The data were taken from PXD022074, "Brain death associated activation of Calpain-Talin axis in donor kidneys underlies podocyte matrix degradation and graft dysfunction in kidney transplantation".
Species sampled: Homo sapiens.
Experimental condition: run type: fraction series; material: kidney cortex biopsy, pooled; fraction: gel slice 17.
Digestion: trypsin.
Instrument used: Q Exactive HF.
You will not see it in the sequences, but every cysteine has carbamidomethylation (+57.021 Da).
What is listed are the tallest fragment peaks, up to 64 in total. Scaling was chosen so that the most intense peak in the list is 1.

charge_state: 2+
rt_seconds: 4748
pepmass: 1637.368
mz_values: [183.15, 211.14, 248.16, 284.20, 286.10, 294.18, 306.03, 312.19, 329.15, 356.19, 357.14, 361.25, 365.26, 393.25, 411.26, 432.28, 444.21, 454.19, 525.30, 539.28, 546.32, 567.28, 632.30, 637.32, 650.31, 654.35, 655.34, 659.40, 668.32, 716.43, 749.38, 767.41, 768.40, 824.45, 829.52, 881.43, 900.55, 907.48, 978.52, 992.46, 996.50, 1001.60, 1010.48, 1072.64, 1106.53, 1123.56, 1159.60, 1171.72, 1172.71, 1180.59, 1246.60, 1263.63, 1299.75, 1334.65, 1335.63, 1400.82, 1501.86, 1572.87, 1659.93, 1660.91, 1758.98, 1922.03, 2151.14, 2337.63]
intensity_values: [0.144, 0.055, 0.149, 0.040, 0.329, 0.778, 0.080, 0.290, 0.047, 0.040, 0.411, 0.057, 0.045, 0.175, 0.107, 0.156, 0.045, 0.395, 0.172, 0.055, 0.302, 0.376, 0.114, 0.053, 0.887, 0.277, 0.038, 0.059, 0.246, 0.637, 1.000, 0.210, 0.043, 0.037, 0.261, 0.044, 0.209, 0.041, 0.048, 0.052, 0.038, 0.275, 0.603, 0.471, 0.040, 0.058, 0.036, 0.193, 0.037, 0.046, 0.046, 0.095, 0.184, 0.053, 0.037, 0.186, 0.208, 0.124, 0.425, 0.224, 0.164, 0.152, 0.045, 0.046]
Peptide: (+26)-SGDAPLTVNELGTAYVSATTGAVATALGLNALTK
Estimated confidence: 90%
Monoisotopic mass: 3272.7140 Da | Share of listed intensity explained: 89% | Cleavages seen: 27 of 33 | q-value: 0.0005 | Source protein: Sideroflexin-1 (SFXN1, Q9H9B4) | Organism: Homo sapiens | Precursor neutral mass: 3272.721 Da | Residues the ladder does not order: S1-D3, V8-N9, T13-A14, G21-A22, T33-K34
Annotated peaks:
248.16	y2
361.25	y3
432.28	y4
546.32	y5
659.40	y6
716.43	y7
829.52	y8
900.55	y9
1001.60	y10
1072.64	y11
1171.72	y12
1299.75	y14
1400.82	y15
1501.86	y16
1572.87	y17
1659.93	y18
1758.98	y19
1922.03	y20
2151.14	y23
286.10	b3
357.14	b4
454.19	b5
567.28	b6
668.32	b7
881.43	b9
1010.48	b10
1123.56	b11
1180.59	b12
650.31	b7-18
749.38	b8-18
992.46	b10-18
1106.53	b11-17
1263.63	b13-18
1334.65	b14-18
1335.63	b14-17
329.15	a4
539.28	a6
183.15	int PL-28
211.14	int PL
284.20	int LGL
294.18	int PLT-18
312.19	int PLT
356.19	int GLNA
411.26	int PLTV
444.21	int TVNE
525.30	int PLTVN
654.35	int PLTVNE